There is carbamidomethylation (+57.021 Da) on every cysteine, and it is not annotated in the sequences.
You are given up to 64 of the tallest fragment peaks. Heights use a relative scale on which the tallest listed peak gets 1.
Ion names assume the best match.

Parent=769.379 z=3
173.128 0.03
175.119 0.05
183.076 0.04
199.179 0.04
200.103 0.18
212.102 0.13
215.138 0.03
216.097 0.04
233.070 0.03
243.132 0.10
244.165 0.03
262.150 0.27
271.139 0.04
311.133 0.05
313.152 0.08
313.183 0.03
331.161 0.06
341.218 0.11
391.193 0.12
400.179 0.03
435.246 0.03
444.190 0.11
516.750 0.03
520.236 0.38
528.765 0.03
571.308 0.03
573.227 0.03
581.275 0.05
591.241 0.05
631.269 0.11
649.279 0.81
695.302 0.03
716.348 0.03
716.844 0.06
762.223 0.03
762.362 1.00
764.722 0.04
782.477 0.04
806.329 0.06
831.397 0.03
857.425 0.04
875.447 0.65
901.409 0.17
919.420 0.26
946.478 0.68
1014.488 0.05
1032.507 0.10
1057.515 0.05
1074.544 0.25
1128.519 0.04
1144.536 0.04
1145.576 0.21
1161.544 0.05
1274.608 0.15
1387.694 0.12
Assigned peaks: y1 175.119, internal AQ 200.103, b3-H2O 212.102, internal LE-CO 215.138, internal SQ 216.097, internal LE 243.132, y2 262.150, internal AQA 271.139, b4-H2O 313.152, b4 331.161, y3 391.193, internal EAQA 400.179, b5-H2O 444.190, y4 520.236, y9-H2O^2 528.765, b6-H2O 573.227, b6 591.241, y5-H2O 631.269, y5 649.279, y6 762.362, b8 806.329, y7-H2O 857.425, y7 875.447, b9-H2O 901.409, b9 919.420, y8 946.478, b10-H2O 1014.488, b10 1032.507, y9-NH3 1057.515, y9 1074.544, y10 1145.576, b11 1161.544, y11 1274.608, y12 1387.694
Assignment: ASATMESQLLEAQALLEEESR (confidence 99%)
PTMs: none | Chemical formula: C95H160N26O38S | Monoisotopic mass: 2305.1108 Da | Intensity explained: 88% | Cleavages seen: 15 of 20 | From protein: Myosin motor domain-containing protein (NEZAVI_LOCUS5742, A0A9P0EHI9) | Position in protein: 1104-1124 | Species: Nezara viridula | Measured neutral mass: 2305.115 Da

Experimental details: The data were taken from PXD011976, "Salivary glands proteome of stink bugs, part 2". The sample was obtained from Nezara viridula. The sample: material: salivary glands; sex and stage: mature female; extract: soluble protein extract, trypsin digest. Proteolysis: trypsin. Instrument used: Q Exactive Plus.